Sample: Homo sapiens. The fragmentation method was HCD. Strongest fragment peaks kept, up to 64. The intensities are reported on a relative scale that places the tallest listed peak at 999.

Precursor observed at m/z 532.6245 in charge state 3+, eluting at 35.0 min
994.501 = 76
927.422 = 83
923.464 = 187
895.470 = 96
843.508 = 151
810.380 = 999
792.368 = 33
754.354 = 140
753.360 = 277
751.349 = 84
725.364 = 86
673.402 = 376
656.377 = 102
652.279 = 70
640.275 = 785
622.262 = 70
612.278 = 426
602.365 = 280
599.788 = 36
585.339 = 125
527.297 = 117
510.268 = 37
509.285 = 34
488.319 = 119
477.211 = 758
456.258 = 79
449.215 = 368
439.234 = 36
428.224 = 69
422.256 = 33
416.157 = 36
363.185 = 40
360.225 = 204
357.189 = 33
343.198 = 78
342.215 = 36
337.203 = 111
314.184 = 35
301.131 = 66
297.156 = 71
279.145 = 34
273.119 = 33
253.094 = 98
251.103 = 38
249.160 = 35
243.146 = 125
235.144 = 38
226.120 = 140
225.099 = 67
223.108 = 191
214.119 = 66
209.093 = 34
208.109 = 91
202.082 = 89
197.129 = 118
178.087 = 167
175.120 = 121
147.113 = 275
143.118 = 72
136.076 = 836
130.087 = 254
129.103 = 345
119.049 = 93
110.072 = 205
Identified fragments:
| m/z | ion |
|---|---|
| 147.11 | y(1) +K |
| 360.23 | y(3) +NV |
| 488.32 | y(4) +K |
| 602.37 | y(5) +N |
| 673.40 | y(6) +A |
| 337.20 | y(6)++ |
| 843.51 | y(8) +GL |
| 422.26 | y(8)++ |
| 477.21 | b(4) |
| 640.28 | b(5) +Y |
| 753.36 | b(6) +L |
| 810.38 | b(7) +G |
| 923.46 | b(8) +L |
| 994.50 | b(9) +A |
| 129.10 | y(1)-H2O |
| 130.09 | y(1)-NH3 |
| 342.22 | y(3)-H2O |
| 343.20 | y(3)-NH3 |
| 585.34 | y(5)-NH3 |
| 656.38 | y(6)-NH3 |
| 622.26 | b(5)-H2O |
| 792.37 | b(7)-H2O |
| 197.13 | a(2) |
| 449.22 | a(4) |
| 612.28 | a(5) |
| 725.36 | a(6) |
| 895.47 | a(8) |
| 214.12 | int NV |
| 225.10 | int DH-CO |
| 243.15 | int NK |
| 253.09 | int DH |
| 301.13 | int HY |
| 314.18 | int ANK |
| 357.19 | int NKN |
| 416.16 | int DHY |
| 428.22 | int ANKN |
| 456.26 | int NKNV |
| 110.07 | immonium H |
| 136.08 | immonium Y |
Ranked matches: {"(pyro)-QIDHYLGLANKNVK": "secure"}
Mods: cyclisation to pyroglutamate on the N-terminus | Theoretical neutral mass: 1594.8467 Da | Precursor mass error: +3.1 ppm | Explained intensity: 82% | From protein: Reticulon-4 (RTN4, Q9NQC3) | Position in protein: 1161-1174 | Precursor neutral mass: 1594.852 Da